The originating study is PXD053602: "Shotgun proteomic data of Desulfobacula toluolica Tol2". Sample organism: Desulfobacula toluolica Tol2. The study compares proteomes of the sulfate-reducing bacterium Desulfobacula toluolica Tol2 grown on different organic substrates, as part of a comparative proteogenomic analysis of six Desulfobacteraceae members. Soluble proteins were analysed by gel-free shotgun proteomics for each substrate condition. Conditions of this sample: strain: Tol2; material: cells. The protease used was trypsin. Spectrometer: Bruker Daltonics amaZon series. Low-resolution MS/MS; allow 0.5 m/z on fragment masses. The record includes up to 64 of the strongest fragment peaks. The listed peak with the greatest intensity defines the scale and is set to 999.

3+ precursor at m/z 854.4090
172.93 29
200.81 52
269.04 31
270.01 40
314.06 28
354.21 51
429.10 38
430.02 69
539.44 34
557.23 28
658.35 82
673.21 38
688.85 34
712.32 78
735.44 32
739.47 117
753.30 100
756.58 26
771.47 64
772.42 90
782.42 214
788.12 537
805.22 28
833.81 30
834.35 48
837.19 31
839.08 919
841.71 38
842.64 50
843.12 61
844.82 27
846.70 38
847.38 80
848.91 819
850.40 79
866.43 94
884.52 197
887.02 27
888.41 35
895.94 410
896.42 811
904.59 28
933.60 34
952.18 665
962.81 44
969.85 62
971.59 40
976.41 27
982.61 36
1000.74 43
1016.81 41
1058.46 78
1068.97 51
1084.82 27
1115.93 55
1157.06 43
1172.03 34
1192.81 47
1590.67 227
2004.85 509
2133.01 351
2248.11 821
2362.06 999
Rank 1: SLLDQTILSIDETLDEDAFHSAK
Confidence: 0.90
Not ruled out: none
Modifications: none | Calculated mass: 2560.2544 Da | Intensity explained: 51% | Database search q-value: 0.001 | Protein match: Nicotinate-nucleotide--dimethylbenzimidazole phosphoribosyltransferase (cobT, K0NCE1) | Taxon: Desulfobacula toluolica | Stretches of unproven order: S1-L2, D11-D15, E16-K23
Assignments: 904.59: y8, 739.47: y13++, 1590.67: y14, 839.08: y15++, 896.42: y16++, 2004.85: y18, 2133.01: y19, 2248.11: y20, 788.12: y21+++, 429.10: b4, 557.23: b5, 658.35: b6, 771.47: b7, 884.52: b8, 971.59: b9, 1084.82: b10, 887.02: y16-H2O++, 539.44: b5-H2O, 866.43: b8-H2O, 753.30: b7-H2O or b20+++